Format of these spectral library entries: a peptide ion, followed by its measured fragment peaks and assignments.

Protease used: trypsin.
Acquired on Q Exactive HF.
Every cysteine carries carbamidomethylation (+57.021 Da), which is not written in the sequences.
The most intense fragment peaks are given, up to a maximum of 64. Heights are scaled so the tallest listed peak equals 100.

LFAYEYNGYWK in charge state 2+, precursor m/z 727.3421
101.071 / 5
102.056 / 6 Imm-E
104.053 / 8
110.071 / 17
120.081 / 100 Imm-F
129.102 / 23 y1-H2O
130.086 / 14 y1-NH3
133.043 / 6
136.076 / 65 Imm-Y
143.118 / 8
147.113 / 23 y1
157.133 / 15
159.092 / 13 Imm-W
159.113 / 11
171.112 / 6
173.128 / 5
175.119 / 10
185.128 / 11
185.165 / 18
187.107 / 8
191.118 / 7 int(FA-CO)
193.097 / 7 int(GY-CO)
195.087 / 5
201.123 / 5
207.113 / 14 int(AY-CO)
213.160 / 7
219.114 / 6 int(FA)
221.092 / 6 int(GY)
232.075 / 8
233.164 / 82 a2
235.107 / 8 int(AY)
240.133 / 5
242.150 / 12
244.091 / 4
247.143 / 4
258.144 / 9
261.159 / 55 b2
265.118 / 6 int(YE-CO)
270.180 / 5
275.172 / 6
286.140 / 11
293.112 / 7 int(YE)
310.175 / 6
332.197 / 11 b3
333.192 / 23 y2
335.134 / 11 int(YNG)
357.176 / 5
364.151 / 4 int(AYE)
377.220 / 6
422.242 / 5
496.256 / 6 y3
504.250 / 4
553.276 / 12 y4
601.301 / 14
667.325 / 10 y5
719.408 / 13
790.440 / 5
830.376 / 15 y6
835.470 / 6
950.478 / 7
959.426 / 11 y7
1049.541 / 5
1122.487 / 12 y8
1193.523 / 11 y9
Probability: 99%

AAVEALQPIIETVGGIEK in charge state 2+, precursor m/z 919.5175
129.102 / 22 y1-H2O
130.086 / 9 y1-NH3
136.076 / 30
143.081 / 10 b2
143.117 / 13 int(AV-CO)
147.113 / 15 y1
157.133 / 11 int(AL-CO)
159.091 / 12
169.098 / 11
171.113 / 13 int(AV)
175.119 / 17
183.149 / 15 int(PI-CO)
185.128 / 17 int(AL)
197.128 / 22
201.087 / 16 int(EA)
201.123 / 19 int(TV)
211.144 / 16 int(PI)
215.138 / 7
228.134 / 11 int(GGI)
229.120 / 23 int(VE)
242.149 / 41 b3
256.164 / 9
258.145 / 10 y2-H2O
268.165 / 11
272.124 / 15
300.155 / 38 int(AVE)
313.187 / 16 int(ALQ)
315.166 / 8 int(TVGG)
324.228 / 10 int(PII)
325.148 / 10
326.171 / 10
327.200 / 9 int(VGGI)
342.181 / 9
343.158 / 27
353.180 / 8 b4-H2O
357.175 / 7 int(GGIE)
371.192 / 29 b4
397.206 / 12
414.233 / 14 a5
424.215 / 7 b5-H2O
439.257 / 13
442.228 / 46 b5
446.261 / 13 y4
453.272 / 14 int(PIIE)
456.242 / 19
484.273 / 8
503.283 / 33 y5
510.293 / 12
527.314 / 8
536.309 / 11
554.317 / 9 int(PIIET)
555.315 / 21 b6
602.352 / 18 y6
635.383 / 10
647.335 / 7
703.398 / 23 y7
832.444 / 20 y8
833.433 / 9
945.524 / 17 y9
946.513 / 9
1155.660 / 100 y11
1265.685 / 10
1266.695 / 21 y12-NH3
1283.710 / 9 y12
Probability: 99%